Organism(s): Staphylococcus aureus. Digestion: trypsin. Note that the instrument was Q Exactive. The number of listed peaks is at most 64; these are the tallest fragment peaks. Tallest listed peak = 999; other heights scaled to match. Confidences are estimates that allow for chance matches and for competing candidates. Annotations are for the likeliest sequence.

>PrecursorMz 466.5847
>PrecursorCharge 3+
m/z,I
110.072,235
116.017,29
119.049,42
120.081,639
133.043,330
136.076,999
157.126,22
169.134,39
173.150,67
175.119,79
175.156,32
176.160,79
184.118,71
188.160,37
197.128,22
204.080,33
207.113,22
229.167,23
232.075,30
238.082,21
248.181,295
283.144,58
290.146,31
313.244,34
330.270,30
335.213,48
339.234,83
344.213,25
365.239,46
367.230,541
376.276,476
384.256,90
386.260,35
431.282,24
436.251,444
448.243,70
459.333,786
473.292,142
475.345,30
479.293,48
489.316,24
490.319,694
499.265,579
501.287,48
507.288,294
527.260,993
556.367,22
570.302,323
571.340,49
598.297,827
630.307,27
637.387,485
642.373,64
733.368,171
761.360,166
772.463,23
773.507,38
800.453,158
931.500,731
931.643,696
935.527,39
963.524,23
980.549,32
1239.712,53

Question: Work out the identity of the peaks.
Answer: 110.072 is immonium H | 120.081 is immonium F | 133.043 is immonium C(cam) | 136.076 is immonium Y | 184.118 is b1^2+ | 204.080 is internal C(+57.02)A-28 | 232.075 is internal C(+57.02)A | 339.234 is a1 | 367.230 is b1 | 376.276 is y1 | 436.251 is y5^2+ | 473.292 is y2-17 | 490.319 is y2 | 499.265 is a2 | 527.260 is b2 | 570.302 is a3 | 598.297 is b3 | 637.387 is y3 | 733.368 is a4 | 761.360 is b4 | 800.453 is y4

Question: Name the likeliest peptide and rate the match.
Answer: (+229.16)-HC(+57.02)AYFNK(+229.16) (0.99)